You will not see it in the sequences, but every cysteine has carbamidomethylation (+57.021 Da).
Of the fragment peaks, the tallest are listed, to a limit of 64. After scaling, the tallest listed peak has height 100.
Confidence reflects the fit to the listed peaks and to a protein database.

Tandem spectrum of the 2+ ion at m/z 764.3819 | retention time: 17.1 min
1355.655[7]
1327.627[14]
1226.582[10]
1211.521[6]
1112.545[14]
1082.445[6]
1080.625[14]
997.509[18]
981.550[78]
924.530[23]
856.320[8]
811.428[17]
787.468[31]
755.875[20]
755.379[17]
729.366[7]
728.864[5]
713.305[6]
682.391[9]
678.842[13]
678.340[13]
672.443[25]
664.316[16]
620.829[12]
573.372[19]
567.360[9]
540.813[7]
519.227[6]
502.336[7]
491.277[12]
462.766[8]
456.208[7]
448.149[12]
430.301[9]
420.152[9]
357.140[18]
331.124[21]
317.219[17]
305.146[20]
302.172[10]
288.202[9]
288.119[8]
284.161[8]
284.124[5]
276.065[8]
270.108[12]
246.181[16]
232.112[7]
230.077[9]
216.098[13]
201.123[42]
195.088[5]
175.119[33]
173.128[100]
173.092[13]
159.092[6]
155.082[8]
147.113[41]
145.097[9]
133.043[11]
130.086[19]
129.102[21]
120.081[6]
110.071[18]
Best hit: ATDCVGHDVATLLR [99%]
Modified residues: only the fixed ones
Theoretical neutral mass: 1526.7511 Da
Error: -1.2 ppm
Explained intensity: 48%
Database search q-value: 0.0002
Protein: Hexokinase-1 (Hk1, P17710)
Taxon: Mus musculus
Order not shown by the fragments: T11-L12
Ion assignments:
1355.655[7] <y12>
1327.627[14] <?>
1226.582[10] <?>
1211.521[6] <?>
1112.545[14] <?>
1082.445[6] <?>
1080.625[14] <y10>
997.509[18] <?>
981.550[78] <y9>
924.530[23] <y8>
856.320[8] <b8>
811.428[17] <?>
787.468[31] <y7>
755.875[20] <p-NH3++>
755.379[17] <p-H2O++>
729.366[7] <y13++ isotope>
728.864[5] <y13++>
713.305[6] <?>
682.391[9] <?>
678.842[13] <y12++ isotope>
678.340[13] <y12++>
672.443[25] <y6>
664.316[16] <?>
620.829[12] <y11++>
573.372[19] <y5>
567.360[9] <?>
540.813[7] <y10++>
519.227[6] <?>
502.336[7] <y4>
491.277[12] <y9++>
462.766[8] <y8++>
456.208[7] <?>
448.149[12] <b4>
430.301[9] <?>
420.152[9] <a4>
357.140[18] <?>
331.124[21] <?>
317.219[17] <?>
305.146[20] <?>
302.172[10] <?>
288.202[9] <y2>
288.119[8] <b3>
284.161[8] <?>
284.124[5] <?>
276.065[8] <int(DC)>
270.108[12] <b3-H2O>
246.181[16] <?>
232.112[7] <?>
230.077[9] <?>
216.098[13] <?>
201.123[42] <?>
195.088[5] <int(GH)>
175.119[33] <y1>
173.128[100] <?>
173.092[13] <b2>
159.092[6] <?>
155.082[8] <b2-H2O>
147.113[41] <?>
145.097[9] <a2>
133.043[11] <immonium C(cam)>
130.086[19] <?>
129.102[21] <?>
120.081[6] <?>
110.071[18] <immonium H>

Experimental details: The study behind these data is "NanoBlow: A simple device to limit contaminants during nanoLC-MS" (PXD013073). Sample source (organism): Mus musculus. Digestion of the proteins employed trypsin. The mass spectrometer used was Q Exactive, with HCD as the fragmentation method.